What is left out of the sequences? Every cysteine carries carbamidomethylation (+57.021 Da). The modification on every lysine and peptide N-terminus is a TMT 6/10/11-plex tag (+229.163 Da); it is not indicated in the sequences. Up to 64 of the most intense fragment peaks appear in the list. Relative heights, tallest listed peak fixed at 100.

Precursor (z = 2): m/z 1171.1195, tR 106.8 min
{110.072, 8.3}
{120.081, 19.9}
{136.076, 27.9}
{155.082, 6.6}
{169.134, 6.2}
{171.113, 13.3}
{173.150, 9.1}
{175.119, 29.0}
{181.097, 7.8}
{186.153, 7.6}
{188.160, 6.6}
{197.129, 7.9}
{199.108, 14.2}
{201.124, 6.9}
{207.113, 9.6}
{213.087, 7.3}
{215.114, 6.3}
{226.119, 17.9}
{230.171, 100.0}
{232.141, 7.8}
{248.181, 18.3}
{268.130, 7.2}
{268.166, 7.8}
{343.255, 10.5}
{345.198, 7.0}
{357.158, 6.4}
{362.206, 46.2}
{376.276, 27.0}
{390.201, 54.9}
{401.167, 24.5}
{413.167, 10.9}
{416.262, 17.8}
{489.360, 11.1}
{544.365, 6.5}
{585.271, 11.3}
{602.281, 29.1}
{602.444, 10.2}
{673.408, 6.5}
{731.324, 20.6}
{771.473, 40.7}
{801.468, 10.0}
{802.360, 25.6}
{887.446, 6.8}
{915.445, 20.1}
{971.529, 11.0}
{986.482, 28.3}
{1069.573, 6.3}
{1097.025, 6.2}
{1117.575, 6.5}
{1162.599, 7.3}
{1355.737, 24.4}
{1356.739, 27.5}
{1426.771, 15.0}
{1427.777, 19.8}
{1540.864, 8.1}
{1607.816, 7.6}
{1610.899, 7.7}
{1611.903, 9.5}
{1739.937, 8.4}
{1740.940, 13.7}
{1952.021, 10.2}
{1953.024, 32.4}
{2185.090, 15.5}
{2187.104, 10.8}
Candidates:
#1 CPDEAIAPQMIDLIEAIGR (90%)
Monoisotopic mass: 2340.2020 Da | Mass error: +9.6 ppm | Matched intensity: 59%
Matched peaks: 175.12 [y1], 215.11 [y2-17], 230.17 [intact tag], 232.14 [y2], 357.16 [int(PQM)], 362.21 [a1], 390.20 [b1], 413.17 [int(PDEA)], 416.26 [y4], 585.27 [int(PQMID)], 602.28 [b3], 731.32 [b4], 771.47 [y7], 802.36 [b5], 887.45 [a6], 915.45 [b6], 986.48 [b7], 1162.60 [precursor-17^2+], 1355.74 [y12], 1356.74 [y12 isotope], 1426.77 [y13], 1427.78 [y13 isotope], 1610.90 [y15], 1611.90 [y15 isotope], 1739.94 [y16], 1740.94 [y16 isotope], 1952.02 [y18]

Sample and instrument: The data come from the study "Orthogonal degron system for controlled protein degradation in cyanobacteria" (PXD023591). The sample was obtained from Synechococcus elongatus PCC 7942 = FACHB-805. Proteins were proteolysed with trypsin.